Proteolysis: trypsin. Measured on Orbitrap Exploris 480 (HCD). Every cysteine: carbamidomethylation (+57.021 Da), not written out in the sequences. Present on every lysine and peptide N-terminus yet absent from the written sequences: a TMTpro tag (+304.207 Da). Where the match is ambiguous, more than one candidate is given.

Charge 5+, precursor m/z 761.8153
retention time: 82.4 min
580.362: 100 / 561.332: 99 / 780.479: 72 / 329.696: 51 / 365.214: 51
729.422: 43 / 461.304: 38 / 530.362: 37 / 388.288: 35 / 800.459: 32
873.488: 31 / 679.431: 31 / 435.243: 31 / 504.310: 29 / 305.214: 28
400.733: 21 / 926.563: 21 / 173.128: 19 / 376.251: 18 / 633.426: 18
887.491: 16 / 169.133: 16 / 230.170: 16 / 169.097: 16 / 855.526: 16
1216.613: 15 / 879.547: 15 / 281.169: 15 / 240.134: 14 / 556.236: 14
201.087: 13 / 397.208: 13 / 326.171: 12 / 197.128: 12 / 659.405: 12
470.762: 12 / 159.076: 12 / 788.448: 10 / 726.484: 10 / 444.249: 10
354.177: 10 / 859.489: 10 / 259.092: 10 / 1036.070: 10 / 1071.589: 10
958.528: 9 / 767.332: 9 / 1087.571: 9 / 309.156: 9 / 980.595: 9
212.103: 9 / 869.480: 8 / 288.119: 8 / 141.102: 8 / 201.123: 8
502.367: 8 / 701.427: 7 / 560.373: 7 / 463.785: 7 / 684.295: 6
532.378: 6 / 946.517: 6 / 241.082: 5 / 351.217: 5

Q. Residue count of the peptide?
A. Number of residues: 29.

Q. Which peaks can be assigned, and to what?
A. 141.102 -> int. PA-CO, 159.076 -> int. AS, 169.097 -> int. PA, 169.133 -> int. PV-CO, 173.128 -> int. TV-CO, 197.128 -> int. PV, 201.087 -> int. AE, 201.123 -> int. TV, 240.134 -> int. PAA, 241.082 -> int. EE-H2O, 259.092 -> int. EE, 288.119 -> int. SAE, 305.214 -> tag ion, 326.171 -> int. PVE, 354.177 -> int. QGPA, 376.251 -> b1, 397.208 -> int. PVEA, 502.367 -> int. PK-CO, 504.310 -> b2, 530.362 -> int. PK, 532.378 -> int. VK, 556.236 -> int. PAANSD, 561.332 -> b3, 580.362 -> y2, 633.426 -> int. TVK, 659.405 -> int. EPK, 679.431 -> y3, 701.427 -> a5, 726.484 -> int. PKPV, 729.422 -> b5, 780.479 -> y4, 788.448 -> int. EEPK, 800.459 -> b6, 855.526 -> int. PKPVE, 869.480 -> b7-H2O, 873.488 -> b12^2, 879.547 -> y5, 887.491 -> b7, 926.563 -> int. PKPVEA, 958.528 -> b8, 980.595 -> y6, 1036.070 -> b15^2, 1071.589 -> b16^2, 1087.571 -> b9, 1216.613 -> b10

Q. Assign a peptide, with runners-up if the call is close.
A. AQGPAASAEEPKPVEAPAANSDQTVTVKE
P(correct): 0.99
Competing matches: none

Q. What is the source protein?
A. Brain acid soluble protein 1 (BASP1, P80723), residues 199 to 227.

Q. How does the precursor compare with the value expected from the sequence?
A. The computed m/z is 761.8145; the error is therefore +1.0 ppm.

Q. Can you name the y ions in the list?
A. y2, y3, y4, y5 and y6.

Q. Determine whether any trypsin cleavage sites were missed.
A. 1 missed, following K28.